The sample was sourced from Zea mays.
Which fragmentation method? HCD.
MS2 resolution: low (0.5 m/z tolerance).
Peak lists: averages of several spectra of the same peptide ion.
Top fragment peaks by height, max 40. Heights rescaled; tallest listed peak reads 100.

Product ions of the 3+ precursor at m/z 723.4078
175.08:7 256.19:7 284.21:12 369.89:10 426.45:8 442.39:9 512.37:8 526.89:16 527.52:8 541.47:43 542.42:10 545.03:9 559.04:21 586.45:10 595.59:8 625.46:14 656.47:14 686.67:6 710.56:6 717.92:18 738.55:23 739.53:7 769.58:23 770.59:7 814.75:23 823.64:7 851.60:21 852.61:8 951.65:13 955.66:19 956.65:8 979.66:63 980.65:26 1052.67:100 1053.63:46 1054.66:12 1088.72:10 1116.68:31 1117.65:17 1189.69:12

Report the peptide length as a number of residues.
Peptide length = 19 residues.

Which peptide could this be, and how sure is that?
RPTAAQLLQHPWLDVGPLR
Match confidence: confident

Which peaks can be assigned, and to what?
175.08 y1, 442.39 y4, 541.47 y5, 656.47 y6, 769.58 y7, 955.66 y8, 1052.67 y9, 526.89 y9 2+, 1189.69 y10, 625.46 b6, 738.55 b7, 369.89 b7 2+, 851.60 b8, 979.66 b9, 1116.68 b10, 559.04 b10 2+, 814.75 b14 2+, 586.45 y10-H2O 2+, 710.56 a7, 823.64 a8, 542.42 y5 isotope, 739.53 b7 isotope, 770.59 y7 isotope, 852.61 b8 isotope, 956.65 y8 isotope, 980.65 b9 isotope, 1053.63 y9 isotope, 1117.65 b10 isotope